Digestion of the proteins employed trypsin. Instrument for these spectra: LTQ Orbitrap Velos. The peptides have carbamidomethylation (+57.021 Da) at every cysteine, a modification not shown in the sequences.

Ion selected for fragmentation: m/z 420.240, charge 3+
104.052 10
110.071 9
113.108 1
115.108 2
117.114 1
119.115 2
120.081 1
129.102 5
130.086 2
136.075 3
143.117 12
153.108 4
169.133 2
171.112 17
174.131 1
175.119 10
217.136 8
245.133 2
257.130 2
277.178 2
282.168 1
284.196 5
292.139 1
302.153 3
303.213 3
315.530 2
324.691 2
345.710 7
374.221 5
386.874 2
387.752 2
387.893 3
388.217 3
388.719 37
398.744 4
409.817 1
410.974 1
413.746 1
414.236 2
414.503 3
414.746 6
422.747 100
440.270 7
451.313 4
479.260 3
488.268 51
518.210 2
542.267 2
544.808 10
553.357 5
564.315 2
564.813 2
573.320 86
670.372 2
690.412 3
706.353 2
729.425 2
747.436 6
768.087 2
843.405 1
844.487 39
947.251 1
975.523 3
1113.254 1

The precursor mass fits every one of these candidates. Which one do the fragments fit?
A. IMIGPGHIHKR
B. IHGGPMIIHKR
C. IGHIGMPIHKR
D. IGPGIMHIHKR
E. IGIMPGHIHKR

The answer is E, IGIMPGHIHKR. b and y ions that find a matching peak: 13 for A, 6 for B, 8 for C, 10 for D and 17 for E.

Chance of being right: 90%
Marked peaks: 422.75 (y7^2) | 573.32 (y10^2) | 488.27 (y8^2) | 844.49 (y7) | 171.11 (b2) | 143.12 (a2) | 104.05 (immonium M) | 544.81 (y9^2) | 175.12 (y1) | 110.07 (immonium H) | 217.14 (internal IM-CO) | 440.27 (y3) | 345.71 (y5^2) | 747.44 (y6) | 284.20 (b3) | 374.22 (y6^2) | 553.36 (y4) | 302.15 (internal GIM) | 690.41 (y5) | 975.52 (y8) | 303.21 (y2) | 414.24 (prec-H2O^3) | 670.37 (internal PGHIHK) | 564.81 (y10-NH3^2) | 245.13 (internal IM) | 277.18 (y4^2) | 292.14 (internal PGH)